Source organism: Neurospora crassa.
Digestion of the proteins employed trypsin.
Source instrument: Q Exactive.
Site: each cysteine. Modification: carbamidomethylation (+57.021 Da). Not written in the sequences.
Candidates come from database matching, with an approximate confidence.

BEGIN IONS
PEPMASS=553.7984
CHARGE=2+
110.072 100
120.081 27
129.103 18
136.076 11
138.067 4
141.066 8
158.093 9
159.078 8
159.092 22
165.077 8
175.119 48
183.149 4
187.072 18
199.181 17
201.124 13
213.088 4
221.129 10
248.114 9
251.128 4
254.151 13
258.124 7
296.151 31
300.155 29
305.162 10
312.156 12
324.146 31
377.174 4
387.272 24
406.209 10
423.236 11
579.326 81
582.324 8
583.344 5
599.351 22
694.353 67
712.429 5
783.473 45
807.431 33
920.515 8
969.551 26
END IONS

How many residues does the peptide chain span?
10 residues in total.

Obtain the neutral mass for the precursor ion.
The calculation (m/z − 1.00728) × 2 returns 1105.582 Da.

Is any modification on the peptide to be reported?
No modification to report.

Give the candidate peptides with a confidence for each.
ADLLDGVTFR 99%

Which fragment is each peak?
- 175.119: y1
- 423.236: y3
- 579.326: y5
- 694.353: y6
- 807.431: y7
- 920.515: y8
- 187.072: b2
- 300.155: b3
- 158.093: y1-NH3
- 305.162: y2-NH3
- 406.209: y3-NH3
- 159.078: a2
- 201.124: int VT
- 120.081: F immonium

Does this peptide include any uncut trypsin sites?
Zero missed sites.

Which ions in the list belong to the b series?
b2 and b3.

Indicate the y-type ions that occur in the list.
y1, y3, y5, y6, y7 and y8.